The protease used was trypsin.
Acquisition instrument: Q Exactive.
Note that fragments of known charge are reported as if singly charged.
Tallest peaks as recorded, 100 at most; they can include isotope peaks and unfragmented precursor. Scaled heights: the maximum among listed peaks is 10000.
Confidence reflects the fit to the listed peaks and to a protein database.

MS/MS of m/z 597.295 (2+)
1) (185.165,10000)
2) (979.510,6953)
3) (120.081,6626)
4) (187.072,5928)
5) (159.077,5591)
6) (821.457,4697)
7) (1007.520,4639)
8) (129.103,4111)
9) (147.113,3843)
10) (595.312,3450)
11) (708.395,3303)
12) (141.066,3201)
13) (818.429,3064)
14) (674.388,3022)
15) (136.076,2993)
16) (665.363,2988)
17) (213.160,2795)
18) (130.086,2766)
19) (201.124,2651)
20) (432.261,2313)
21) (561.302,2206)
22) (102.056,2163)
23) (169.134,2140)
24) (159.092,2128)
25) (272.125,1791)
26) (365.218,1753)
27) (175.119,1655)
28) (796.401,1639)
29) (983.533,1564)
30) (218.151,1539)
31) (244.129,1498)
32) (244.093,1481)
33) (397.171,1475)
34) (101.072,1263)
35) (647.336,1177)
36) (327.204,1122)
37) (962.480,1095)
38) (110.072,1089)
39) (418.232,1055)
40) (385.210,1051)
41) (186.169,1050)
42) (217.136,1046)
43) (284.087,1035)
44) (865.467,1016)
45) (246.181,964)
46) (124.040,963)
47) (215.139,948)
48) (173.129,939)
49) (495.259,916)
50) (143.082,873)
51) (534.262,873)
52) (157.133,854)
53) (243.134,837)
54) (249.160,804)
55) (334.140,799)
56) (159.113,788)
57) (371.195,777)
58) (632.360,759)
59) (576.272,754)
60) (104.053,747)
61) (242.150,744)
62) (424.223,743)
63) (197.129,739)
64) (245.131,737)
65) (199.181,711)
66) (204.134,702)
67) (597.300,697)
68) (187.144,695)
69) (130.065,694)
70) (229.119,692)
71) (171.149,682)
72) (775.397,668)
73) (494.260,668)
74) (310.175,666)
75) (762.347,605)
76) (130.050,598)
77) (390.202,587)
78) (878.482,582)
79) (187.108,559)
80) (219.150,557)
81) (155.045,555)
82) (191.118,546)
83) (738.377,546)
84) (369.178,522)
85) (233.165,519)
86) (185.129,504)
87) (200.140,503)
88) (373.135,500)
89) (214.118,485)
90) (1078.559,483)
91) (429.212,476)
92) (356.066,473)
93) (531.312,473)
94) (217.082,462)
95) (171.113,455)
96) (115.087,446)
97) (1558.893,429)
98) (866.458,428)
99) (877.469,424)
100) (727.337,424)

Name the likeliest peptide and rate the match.
GEGEFLEWVK
Estimated probability: 0.99
Alternative assignments: none

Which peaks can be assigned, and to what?
y1 (147.113) | y2 (246.181) | y3 (432.261) | y4 (561.302) | y5 (674.388) | y6 (821.457) | y8 (1007.520) | b2 (187.072) | b3 (244.093) | b4 (373.135) | y1-H2O (129.103) | y1-NH3 (130.086) | y8-H2O++ (495.259) | a2 (159.077) | parent++ (597.300) | internal GEF (334.140) | internal EFL (390.202) | internal LEW (429.212) | imm. E (102.056) | imm. F (120.081) | imm. W (159.092)